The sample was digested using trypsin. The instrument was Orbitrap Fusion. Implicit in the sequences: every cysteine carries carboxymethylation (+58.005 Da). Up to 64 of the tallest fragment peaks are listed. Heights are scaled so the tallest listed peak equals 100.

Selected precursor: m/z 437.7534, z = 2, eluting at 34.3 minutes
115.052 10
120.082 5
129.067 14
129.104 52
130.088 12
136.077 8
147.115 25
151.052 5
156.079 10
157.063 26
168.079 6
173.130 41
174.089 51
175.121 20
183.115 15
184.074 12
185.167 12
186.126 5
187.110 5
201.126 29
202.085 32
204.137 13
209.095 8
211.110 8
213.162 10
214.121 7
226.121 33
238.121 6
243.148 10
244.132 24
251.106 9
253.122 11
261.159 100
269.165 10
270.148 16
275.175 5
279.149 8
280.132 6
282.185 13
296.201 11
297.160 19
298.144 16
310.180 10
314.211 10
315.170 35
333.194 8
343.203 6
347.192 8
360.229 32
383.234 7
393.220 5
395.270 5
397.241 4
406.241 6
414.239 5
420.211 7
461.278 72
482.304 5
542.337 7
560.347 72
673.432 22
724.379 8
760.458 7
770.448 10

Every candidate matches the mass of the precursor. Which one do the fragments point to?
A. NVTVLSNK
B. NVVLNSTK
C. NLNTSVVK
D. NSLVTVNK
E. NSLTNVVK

The answer is D, NSLVTVNK. Number of matched b and y ions: 8 for A, 3 for B, 2 for C, 10 for D and 6 for E.

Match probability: 0.99
What each peak is: y1-18 at 129.104, y1-17 at 130.088, y1 at 147.115, internal SL-28 at 173.130, a2 at 174.089, internal SL-18 at 183.115, b2-18 at 184.074, internal LV-28 at 185.167, internal VN-28 at 186.126, internal SL at 201.126, b2 at 202.085, internal LV at 213.162, internal VN at 214.121, y2-18 at 243.148, y2-17 at 244.132, y2 at 261.159, internal LVT-18 at 296.201, b3-18 at 297.160, b3-17 at 298.144, internal LVT at 314.211, b3 at 315.170, y3-17 at 343.203, y3 at 360.229, b4 at 414.239, y4 at 461.278, y5-18 at 542.337, y5 at 560.347, y6 at 673.432, y7 at 760.458